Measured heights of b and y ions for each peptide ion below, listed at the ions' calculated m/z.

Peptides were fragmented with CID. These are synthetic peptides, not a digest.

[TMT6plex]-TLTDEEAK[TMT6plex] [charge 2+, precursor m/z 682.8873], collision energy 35
331.22	14	b1+
376.28	18	y1+
444.30	14	b2+
447.31	32	y2+
517.78	2	y7++
545.35	9	b3+
576.36	19	y3+
660.38	100	b4+
705.40	60	y4+
789.42	14	b5+
820.42	14	y5+
918.46	23	b6+
921.47	24	y6+
989.50	9	b7+
1034.56	15	y7+

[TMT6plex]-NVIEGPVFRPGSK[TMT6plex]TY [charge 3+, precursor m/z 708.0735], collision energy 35
344.21	13	b1+
441.25	7	y6++
443.28	18	b2+
519.30	2	y7++
556.37	18	b3+
592.83	2	y8++
621.36	26	b9++
640.39	2	y3+
685.41	51	b4+
690.90	4	y10++
698.40	3	b11++
719.41	100	y11++
727.42	3	y4+
742.43	15	b5+
784.44	27	y5+
839.48	2	b6+
840.47	40	y13++
881.49	54	y6+
890.00	27	y14++
938.55	15	b7+
1085.62	3	b8+
1283.73	2	y9+
1437.81	2	y11+
1566.85	1	y12+

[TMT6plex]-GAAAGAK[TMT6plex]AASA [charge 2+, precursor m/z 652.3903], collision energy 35
248.12	1	y3+
287.19	5	b1+
358.23	8	b2+
402.74	3	y7++
429.27	10	b3+
438.26	2	y8++
473.78	4	y9++
493.31	23	b7++
500.30	10	b4+
509.30	2	y10++
528.83	31	b8++
557.32	16	b5+
564.35	54	b9++
607.87	100	b10++
628.36	18	b6+
676.42	6	y5+
747.46	5	y6+
804.48	11	y7+
875.51	12	y8+
946.55	7	y9+
985.62	1	b7+
1017.59	2	y10+
1056.66	2	b8+
1127.69	2	b9+

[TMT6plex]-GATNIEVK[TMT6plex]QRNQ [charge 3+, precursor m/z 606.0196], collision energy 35
287.19	5	b1+
358.23	5	b2+
417.22	7	y3+
451.77	15	y5++
459.28	5	b3+
501.31	100	y6++
545.28	15	y4+
565.83	20	y7++
573.32	71	b4+
622.37	20	y8++
636.39	71	b8++
679.39	9	y9++
686.40	29	b5+
700.42	42	b9++
729.91	20	y10++
765.43	20	y11++
815.45	51	b6+
835.49	4	b11++
902.54	11	y5+
914.51	9	b7+
1001.61	7	y6+
1130.65	4	y7+

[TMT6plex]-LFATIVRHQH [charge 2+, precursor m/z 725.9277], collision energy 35
343.25	32	b1+
421.19	8	y3+
490.32	22	b2+
515.83	22	b7++
554.80	11	y9++
561.36	22	b3+
577.30	11	y4+
584.36	41	b8++
648.39	100	b9++
662.41	22	b4+
676.36	19	y5+
775.49	16	b5+
789.45	11	y6+
874.56	19	b6+
890.50	22	y7+
961.53	27	y8+
1030.66	19	b7+
1108.60	51	y9+
1167.72	8	b8+
1295.78	27	b9+

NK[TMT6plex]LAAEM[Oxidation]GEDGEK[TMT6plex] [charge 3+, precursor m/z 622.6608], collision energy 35
364.24	4	b5++
376.28	61	y1+
428.76	9	b6++
472.31	13	b2+
502.28	48	b7++
505.32	39	y2+
530.79	22	b8++
562.34	48	y3+
570.26	17	y8++
585.39	22	b3+
595.31	100	b9++
605.78	35	y9++
641.30	9	y10++
652.82	65	b10++
656.43	22	b4+
677.37	43	y4+
681.33	26	b11++
697.84	13	y11++
727.47	17	b5+
745.85	91	b12++
806.41	9	y5+
856.51	22	b6+
863.43	22	y6+
1010.47	4	y7+